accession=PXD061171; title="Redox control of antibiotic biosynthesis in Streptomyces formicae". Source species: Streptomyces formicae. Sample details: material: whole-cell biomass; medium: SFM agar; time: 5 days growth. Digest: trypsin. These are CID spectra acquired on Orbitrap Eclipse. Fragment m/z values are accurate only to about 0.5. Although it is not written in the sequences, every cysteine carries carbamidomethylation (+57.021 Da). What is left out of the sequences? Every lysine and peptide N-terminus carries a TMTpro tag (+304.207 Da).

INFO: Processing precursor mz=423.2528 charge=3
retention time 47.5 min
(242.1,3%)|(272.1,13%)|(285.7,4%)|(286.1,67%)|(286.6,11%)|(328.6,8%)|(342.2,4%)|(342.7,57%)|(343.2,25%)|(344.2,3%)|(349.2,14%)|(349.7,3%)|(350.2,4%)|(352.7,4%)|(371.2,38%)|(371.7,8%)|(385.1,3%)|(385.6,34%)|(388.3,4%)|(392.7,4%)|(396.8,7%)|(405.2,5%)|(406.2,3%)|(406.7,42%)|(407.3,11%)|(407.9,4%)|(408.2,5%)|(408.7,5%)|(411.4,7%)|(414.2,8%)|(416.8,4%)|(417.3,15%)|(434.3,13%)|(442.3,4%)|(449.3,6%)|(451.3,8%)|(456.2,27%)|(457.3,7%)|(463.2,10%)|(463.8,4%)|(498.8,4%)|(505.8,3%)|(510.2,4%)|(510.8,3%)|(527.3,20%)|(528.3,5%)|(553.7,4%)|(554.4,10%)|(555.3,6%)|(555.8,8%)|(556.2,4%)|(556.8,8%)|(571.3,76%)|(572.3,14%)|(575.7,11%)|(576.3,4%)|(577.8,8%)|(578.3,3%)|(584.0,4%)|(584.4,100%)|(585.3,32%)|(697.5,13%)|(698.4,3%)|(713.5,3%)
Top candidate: EHLGAIAPR (firm)
Modifications: only the fixed ones
Calculated mass: 1266.7369 Da
Error: -0.3 ppm
Explained intensity: 70%
Backbone bonds with an ion: 7 of 8
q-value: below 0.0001
Protein match: Bifunctional protein GlmU (glmU, A0A291Q9N7)
Protein positions: 46-54
Protein's organism: Streptomyces formicae
Observed mass: 1266.737 Da
Annotation:
* 272.1 = y2
* 343.2 = y3
* 456.2 = y4
* 527.3 = y5
* 584.4 = y6
* 697.5 = y7
* 349.2 = y7++
* 434.3 = b1
* 571.3 = b2
* 286.1 = b2++
* 342.7 = b3++
* 371.2 = b4++
* 406.7 = b5++
* 463.2 = b6++
* 498.8 = b7++
* 417.3 = precursor-H2O+++
* 457.3 = y4 13C
* 528.3 = y5 13C
* 572.3 = b2 13C
* 585.3 = y6 13C
* 698.4 = y7 13C